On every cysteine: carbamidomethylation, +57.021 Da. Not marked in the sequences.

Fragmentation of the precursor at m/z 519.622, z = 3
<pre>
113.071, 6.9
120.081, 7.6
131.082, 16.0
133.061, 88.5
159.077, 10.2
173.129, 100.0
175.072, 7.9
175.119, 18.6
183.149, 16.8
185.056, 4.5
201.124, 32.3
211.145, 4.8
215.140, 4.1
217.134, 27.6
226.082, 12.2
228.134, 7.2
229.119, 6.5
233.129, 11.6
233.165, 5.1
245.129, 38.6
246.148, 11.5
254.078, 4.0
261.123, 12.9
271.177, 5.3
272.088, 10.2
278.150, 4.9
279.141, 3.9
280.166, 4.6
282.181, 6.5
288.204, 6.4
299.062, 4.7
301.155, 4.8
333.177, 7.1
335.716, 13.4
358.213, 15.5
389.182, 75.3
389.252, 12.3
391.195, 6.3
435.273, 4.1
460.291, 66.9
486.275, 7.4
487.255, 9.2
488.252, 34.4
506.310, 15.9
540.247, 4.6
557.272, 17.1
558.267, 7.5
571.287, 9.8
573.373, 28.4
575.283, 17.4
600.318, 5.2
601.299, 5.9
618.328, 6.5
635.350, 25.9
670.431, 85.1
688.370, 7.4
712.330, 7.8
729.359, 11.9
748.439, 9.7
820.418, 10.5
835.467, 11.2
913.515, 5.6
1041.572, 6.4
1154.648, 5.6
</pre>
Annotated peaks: y1 +R (175.119); y2 +L (288.204); y3 +T (389.252); y4 +A (460.291); y5 +I (573.373); y6 +P (670.431); y6^2 (335.716); y8 +N[Deamidated]Q (913.515); y9 +Q (1041.572); y10 +I (1154.648); b2 +GT (159.077); y2-NH3 (271.177); a2 (131.082); a3 (228.134); internal PIA (282.181); internal PFI (358.213); internal PFIQ (486.275); internal PFIQN[Deamidated] (601.299); internal PFIQN[Deamidated]Q (729.359); F immonium (120.081)
Peptide candidates:
1. GTPFIQN[Deamidated]QPIATLR: toss-up, 55%
2. GTPFIQNQ[Deamidated]PIATLR: long shot, 35%
3. GTPFIQ[Deamidated]NQPIATLR: long shot, 5%
Positional isomers that this scan does not fully resolve.
Organism: Mus musculus

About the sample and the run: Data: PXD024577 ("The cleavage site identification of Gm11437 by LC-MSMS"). Species: Mus musculus. Conditions of this sample: strain: Sf9 cells; material: purified protein from culture medium (gel band); genotype: expression of mouse Gm11437-FLAG-His; extract: in-gel digestion. The proteins were cleaved with trypsin. Spectra from Q Exactive.